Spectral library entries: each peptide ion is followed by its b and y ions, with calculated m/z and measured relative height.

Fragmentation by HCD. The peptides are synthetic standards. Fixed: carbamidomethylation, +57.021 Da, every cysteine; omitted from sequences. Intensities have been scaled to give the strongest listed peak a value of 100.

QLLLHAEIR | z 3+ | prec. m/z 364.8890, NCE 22
175.119: 5 y1
242.150: 2 b2
244.645: 1 y4++
288.203: 23 y2
303.192: 1 b5++
313.174: 79 y5++
355.234: 1 b3
369.716: 98 y6++
403.232: 2 b7++
417.246: 16 y3
426.259: 100 y7++
482.801: 13 y8++
488.283: 54 y4
625.342: 20 y5
738.426: 4 y6

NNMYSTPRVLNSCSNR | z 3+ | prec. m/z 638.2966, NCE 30
175.119: 2 y1
229.093: 33 b2
360.134: 12 b3
601.807: 19 y10++
623.257: 1 y5
652.330: 11 y11++
695.846: 72 y12++
737.299: 4 y6
777.378: 100 y13++
842.898: 46 y14++

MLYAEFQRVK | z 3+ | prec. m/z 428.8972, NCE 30
147.113: 13 y1
245.132: 18 b2
246.181: 4 y2
339.208: 13 y5++
402.282: 12 y3
403.730: 19 y6++
408.195: 3 b3
439.248: 51 y7++
520.780: 100 y8++
530.341: 26 y4
577.322: 39 y9++
677.409: 54 y5
806.452: 63 y6
877.489: 68 y7
1040.552: 9 y8

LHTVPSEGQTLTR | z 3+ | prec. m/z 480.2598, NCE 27
175.119: 8 y1
245.653: 2 y4++
251.150: 29 b2
274.663: 6 b5++
276.167: 10 y2
309.682: 4 y5++
318.179: 3 b6++
338.193: 3 y6++
352.198: 14 b3
382.701: 8 b7++
389.251: 43 y3
402.714: 5 y7++
411.211: 12 b8++
451.266: 54 b4
475.241: 3 b9++
490.298: 100 y4
494.757: 10 y9++
525.764: 3 b10++
548.319: 5 b5
618.357: 22 y5
635.351: 17 b6
675.378: 38 y6
764.394: 23 b7
804.421: 8 y7
821.415: 10 b8
891.453: 3 y8
949.474: 6 b9
988.506: 1 y9

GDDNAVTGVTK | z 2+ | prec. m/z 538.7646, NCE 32
147.113: 11 y1
173.056: 26 b2
248.160: 48 y2
288.083: 12 b3
302.687: 1 y6++
338.205: 1 y7++
347.229: 6 y3
395.227: 1 y8++
402.126: 5 b4
404.250: 29 y4
452.740: 1 y9++
473.163: 14 b5
505.298: 100 y5
572.231: 1 b6
604.366: 82 y6
673.279: 1 b7
675.404: 37 y7
730.300: 1 b8
789.446: 14 y8
829.369: 1 b9
904.473: 10 y9
930.416: 1 b10